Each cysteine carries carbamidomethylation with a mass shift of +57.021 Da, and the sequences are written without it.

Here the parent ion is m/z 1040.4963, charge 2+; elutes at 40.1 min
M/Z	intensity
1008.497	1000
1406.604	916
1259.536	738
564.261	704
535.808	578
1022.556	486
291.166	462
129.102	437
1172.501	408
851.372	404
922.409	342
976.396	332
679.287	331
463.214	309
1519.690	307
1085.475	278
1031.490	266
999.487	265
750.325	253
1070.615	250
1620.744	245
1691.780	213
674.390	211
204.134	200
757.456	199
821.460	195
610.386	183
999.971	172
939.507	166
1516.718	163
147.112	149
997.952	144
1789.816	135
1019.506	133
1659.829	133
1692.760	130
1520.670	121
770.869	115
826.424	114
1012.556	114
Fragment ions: 147.112 = y1+ +K, 204.134 = y2+ +G, 291.166 = y3+ +S, 463.214 = y5+ +GD, 564.261 = y6+ +T, 679.287 = y7+ +D, 750.325 = y8+ +A, 851.372 = y9+ +T, 922.409 = y10+ +A, 1085.475 = y11+ +Y, 1172.501 = y12+ +S, 1259.536 = y13+ +S, 1406.604 = y14+ +F, 1519.690 = y15+ +L, 1620.744 = y16+ +T, 1691.780 = y17+ +A, 674.390 = b6+, 821.460 = b7+ +F, 1789.816 = b17+, 129.102 = y1-H2O+, 757.456 = b7-CH4SO+, 1008.497 = precursor-CH4SO++, 1031.490 = precursor-H2O++
Hits: {"KLM(+15.99)ATLFSSYATADTGDSGK": "99%"}
Mods: oxidation on M3 | Precursor error: -2.4 ppm | Matched intensity: 71% | Source protein: Myosin-6 (MYH6, P13533) | Location: 616-635 | Taxon: Homo sapiens | Observed mass: 2078.978 Da | Cleavage: one end was not made by the enzyme | Stretches of unproven order: K1-M3, G16-D17

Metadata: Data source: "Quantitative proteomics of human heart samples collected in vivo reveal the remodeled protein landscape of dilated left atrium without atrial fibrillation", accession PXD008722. Origin (species): Homo sapiens. The proteins had been digested by trypsin. For these measurements the instrument was Q Exactive and fragmentation was done by HCD.